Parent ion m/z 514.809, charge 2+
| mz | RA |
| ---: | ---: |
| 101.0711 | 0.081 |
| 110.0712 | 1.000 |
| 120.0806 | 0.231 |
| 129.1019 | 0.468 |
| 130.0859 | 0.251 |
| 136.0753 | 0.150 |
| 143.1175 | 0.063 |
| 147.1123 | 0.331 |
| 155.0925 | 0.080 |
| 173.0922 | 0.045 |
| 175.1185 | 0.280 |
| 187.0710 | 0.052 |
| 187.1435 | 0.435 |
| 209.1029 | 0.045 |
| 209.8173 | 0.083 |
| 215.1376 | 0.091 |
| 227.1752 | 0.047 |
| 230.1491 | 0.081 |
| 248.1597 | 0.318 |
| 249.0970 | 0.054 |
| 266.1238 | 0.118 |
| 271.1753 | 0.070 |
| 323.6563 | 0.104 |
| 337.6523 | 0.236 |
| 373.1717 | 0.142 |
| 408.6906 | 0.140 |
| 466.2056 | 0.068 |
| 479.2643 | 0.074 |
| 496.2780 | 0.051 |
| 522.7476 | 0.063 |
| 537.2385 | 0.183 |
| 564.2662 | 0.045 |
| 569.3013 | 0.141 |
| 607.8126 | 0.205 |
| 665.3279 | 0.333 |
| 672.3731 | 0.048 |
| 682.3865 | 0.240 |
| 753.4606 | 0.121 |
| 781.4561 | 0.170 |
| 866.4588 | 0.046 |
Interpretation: SRVPELVTK (secure, 99%)
Modifications: none
Theoretical neutral mass: 1027.6026 Da
Explained intensity: 31%
Backbone bonds with an ion: 4 of 8
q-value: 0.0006
Protein match: Unconventional myosin-XVIIIa (Myo18a, Q9JMH9)
Species: Mus musculus
Order taken from the database: S1-E5
Peak assignments: 129.10 = y1-H2O, 147.11 = y1, 248.16 = y2, 130.09 = y1-NH3, 682.39 = b6, 781.46 = b7, 569.30 = b5, 753.46 = a7, 230.15 = y2-H2O

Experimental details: Species sampled: Mus musculus. Sample details: material: primary hepatocytes; genotype: overexpression of human CHCHD2 (adenovirus); extract: co-immunoprecipitation eluate. The peptides come from proteins digested with trypsin. For these measurements the instrument was Q Exactive HF.